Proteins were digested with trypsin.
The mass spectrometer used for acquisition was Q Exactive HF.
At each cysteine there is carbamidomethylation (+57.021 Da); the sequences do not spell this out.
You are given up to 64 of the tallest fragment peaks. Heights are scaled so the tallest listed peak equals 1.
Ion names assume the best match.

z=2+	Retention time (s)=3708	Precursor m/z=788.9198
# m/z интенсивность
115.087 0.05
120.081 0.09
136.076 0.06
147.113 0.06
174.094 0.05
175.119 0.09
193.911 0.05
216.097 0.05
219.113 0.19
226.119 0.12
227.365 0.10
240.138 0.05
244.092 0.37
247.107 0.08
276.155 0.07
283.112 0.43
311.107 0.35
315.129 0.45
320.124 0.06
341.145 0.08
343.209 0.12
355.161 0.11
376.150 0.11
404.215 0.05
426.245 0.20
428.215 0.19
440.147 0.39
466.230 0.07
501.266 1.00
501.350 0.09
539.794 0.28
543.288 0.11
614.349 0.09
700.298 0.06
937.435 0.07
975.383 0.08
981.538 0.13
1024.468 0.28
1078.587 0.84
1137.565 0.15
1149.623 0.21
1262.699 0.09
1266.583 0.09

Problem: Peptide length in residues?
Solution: Length: 15 residues.

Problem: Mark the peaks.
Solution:
m/z 175.119: y(1)
m/z 216.097: a(2)
m/z 244.092: b(2)
m/z 315.129: b(3)
m/z 343.209: y(3)
m/z 428.215: b(4)
m/z 539.794: y(10)++
m/z 543.288: y(5)
m/z 981.538: y(9)
m/z 1078.587: y(10)
m/z 1149.623: y(11)
m/z 1262.699: y(12)

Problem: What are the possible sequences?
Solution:
1. NEALAPPLLDAEPAR | 99%
Probable second peptide in the scan: M[Oxidation]YELSCYLPQEK, charge 2, m/z 788.85; its peaks: y(1) 147.113, y(2) 276.155, b(2) 311.107, y(3) 404.215, b(3) 440.147, y(4) 501.266, y(5) 614.349, y(9) 1137.565